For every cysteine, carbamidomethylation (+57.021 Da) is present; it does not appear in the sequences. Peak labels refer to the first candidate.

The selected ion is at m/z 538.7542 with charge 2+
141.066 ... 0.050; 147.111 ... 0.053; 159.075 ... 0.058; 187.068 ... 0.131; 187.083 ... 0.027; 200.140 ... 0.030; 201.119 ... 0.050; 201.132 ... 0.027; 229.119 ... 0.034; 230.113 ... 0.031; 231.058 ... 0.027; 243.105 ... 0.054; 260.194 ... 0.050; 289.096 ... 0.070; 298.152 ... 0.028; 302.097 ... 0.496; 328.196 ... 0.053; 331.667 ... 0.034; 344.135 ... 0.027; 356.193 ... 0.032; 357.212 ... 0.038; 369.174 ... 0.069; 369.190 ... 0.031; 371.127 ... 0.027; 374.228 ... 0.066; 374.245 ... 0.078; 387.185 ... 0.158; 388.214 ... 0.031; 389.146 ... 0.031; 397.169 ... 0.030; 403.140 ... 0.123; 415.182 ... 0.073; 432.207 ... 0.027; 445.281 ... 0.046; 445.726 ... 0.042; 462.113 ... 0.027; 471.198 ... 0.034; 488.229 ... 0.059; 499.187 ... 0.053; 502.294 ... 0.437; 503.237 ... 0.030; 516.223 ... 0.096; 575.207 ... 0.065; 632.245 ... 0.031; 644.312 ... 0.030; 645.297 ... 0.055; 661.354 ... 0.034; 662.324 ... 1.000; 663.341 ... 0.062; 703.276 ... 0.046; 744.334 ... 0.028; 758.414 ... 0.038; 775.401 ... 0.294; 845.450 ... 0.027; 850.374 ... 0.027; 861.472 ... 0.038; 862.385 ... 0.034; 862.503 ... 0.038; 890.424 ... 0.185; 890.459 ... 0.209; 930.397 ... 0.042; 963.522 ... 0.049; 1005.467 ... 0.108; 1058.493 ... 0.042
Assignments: 147.111 is y1 | 260.194 is y2 | 661.354 is y5 | 775.401 is y6 | 388.214 is y6^2 | 890.424 is y7 | 445.726 is y7^2 | 187.068 is b2 | 302.097 is b3 | 930.397 is b8 | 499.187 is b5-H2O | 159.075 is a2
Potential peptides: {"EGDNTYHLK": "75%"}
Precursor neutral mass: 1075.494 Da

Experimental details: The sample derives from Pseudomonas syringae. The digest was prepared with trypsin. MS/MS acquired on TripleTOF 5600.